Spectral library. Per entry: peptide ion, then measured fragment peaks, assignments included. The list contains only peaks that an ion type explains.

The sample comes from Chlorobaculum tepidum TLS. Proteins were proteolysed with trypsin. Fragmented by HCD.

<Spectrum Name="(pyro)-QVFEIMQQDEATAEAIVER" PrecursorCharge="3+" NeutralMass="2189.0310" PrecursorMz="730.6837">
<mz_values>201.087 245.077 249.123 257.125 260.106 277.118 304.161 330.181 358.177 390.203 403.230 459.224 487.219 503.191 516.313 587.351 600.303 698.383 716.393 721.349 787.430 888.478 941.503 959.514 1070.544 1088.557 1203.581 1313.631 1314.617 1331.639</mz_values>
<intensity_values>99 115 78 92 185 1000 153 89 589 113 357 101 742 83 391 659 291 76 672 180 668 577 121 470 103 227 289 125 89 208</intensity_values>
<annotation>"internal-EA" "internal-DE" "internal-FE-CO" "internal-QQ" "internal-MQ" "internal-FE" "y2" "a3" "b3" "internal-FEI" "y3" "a4" "b4" "internal-MQQD" "y4" "y5" "b5" "y6-H2O" "y6" "y13-H2O++" "y7" "y8" "y9-H2O" "y9" "y10-H2O" "y10" "y11" "y12-H2O" "y12-NH3" "y12"</annotation>
</Spectrum>
Confidence: 99%

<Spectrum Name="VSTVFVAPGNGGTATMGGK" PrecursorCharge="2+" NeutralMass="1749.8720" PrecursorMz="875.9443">
<mz_values>201.123 219.149 247.144 261.156 269.123 270.145 288.156 346.213 348.193 369.214 392.196 435.224 493.244 516.283 524.248 534.291 564.280 779.374 893.411 950.432 1029.479 1047.488 1118.523 1217.592 1364.664</mz_values>
<intensity_values>134 196 326 200 70 630 197 136 89 207 157 164 157 112 79 122 167 111 118 245 101 1000 414 81 76</intensity_values>
<annotation>"internal-TV" "internal-VF-CO" "internal-VF" "y3" "internal-PGN" "b3-H2O" "b3" "internal-VFV" "internal-TVF" "b4-H2O" "y4" "internal-STVF" "y5" "b5-H2O" "y12++" "b5" "y6" "y9" "y10" "y11" "y12-H2O" "y12" "y13" "y14" "y15"</annotation>
</Spectrum>
Confidence: 99%

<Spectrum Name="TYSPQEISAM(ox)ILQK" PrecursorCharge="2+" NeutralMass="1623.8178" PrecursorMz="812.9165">
<mz_values>185.092 198.124 226.118 237.123 242.149 257.160 258.144 265.118 275.171 306.110 313.152 352.150 355.162 388.255 419.195 442.194 468.244 501.340 555.277 637.344 648.371 742.447 806.443 855.527 919.527 984.575 1048.567 1159.603 1176.630 1273.678</mz_values>
<intensity_values>122 123 595 1000 80 120 254 407 106 107 80 90 502 282 112 200 192 143 122 158 85 241 361 129 216 192 272 94 92 101</intensity_values>
<annotation>"internal-SP" "internal-PQ-CO" "internal-PQ" "a2" "internal-LQ" "y2-H2O" "y2-NH3" "b2" "y2" "internal-SAM(ox)" "internal-SPQ" "b3" "internal-PQE" "y3" "internal-ISAM(ox)" "internal-SPQE" "internal-PQEI" "y4" "internal-PQEIS" "y11++" "y5" "y7-CH4SO" "y7" "y8-CH4SO" "y8" "y9-CH4SO" "y9" "y10-NH3" "y10" "y11"</annotation>
</Spectrum>
Confidence: 99%